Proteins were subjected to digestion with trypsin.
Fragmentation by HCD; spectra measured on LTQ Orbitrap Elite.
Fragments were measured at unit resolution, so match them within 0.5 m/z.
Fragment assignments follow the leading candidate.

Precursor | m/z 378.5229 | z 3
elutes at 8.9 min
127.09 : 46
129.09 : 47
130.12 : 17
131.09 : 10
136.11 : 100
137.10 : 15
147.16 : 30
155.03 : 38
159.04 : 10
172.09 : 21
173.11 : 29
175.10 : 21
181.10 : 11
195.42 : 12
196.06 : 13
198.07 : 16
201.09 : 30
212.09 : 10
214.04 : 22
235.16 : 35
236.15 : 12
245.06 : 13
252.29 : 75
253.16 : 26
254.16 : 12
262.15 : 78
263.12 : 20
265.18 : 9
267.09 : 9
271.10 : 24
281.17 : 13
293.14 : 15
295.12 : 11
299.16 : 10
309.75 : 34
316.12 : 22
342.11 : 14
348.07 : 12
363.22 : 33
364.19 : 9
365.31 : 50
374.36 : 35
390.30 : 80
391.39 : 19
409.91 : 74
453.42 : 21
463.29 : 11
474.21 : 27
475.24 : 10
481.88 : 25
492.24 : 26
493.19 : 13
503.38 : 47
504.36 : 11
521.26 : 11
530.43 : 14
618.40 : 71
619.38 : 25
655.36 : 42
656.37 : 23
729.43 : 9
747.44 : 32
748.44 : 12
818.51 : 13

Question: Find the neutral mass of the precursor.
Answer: 1132.547 Da = 3 × (m/z − 1.00728).

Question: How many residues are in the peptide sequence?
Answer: 11 residues in total.

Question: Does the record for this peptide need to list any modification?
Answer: No, none to report.

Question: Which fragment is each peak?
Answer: 175.10 y1, 262.15 y2, 390.30 y3, 503.38 y4, 252.29 y4++, 618.40 y5, 309.75 y5++, 747.44 y6, 374.36 y6++, 818.51 y7, 409.91 y7++, 453.42 y8++, 481.88 y9++, 172.09 b2, 212.09 b3-NH3, 299.16 b4-NH3, 201.09 a3, 316.12 b4 or b7++, 391.39 y3 isotope, 504.36 y4 isotope, 619.38 y5 isotope, 748.44 y6 isotope

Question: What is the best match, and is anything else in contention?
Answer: GNGSAEDIKSR (99%)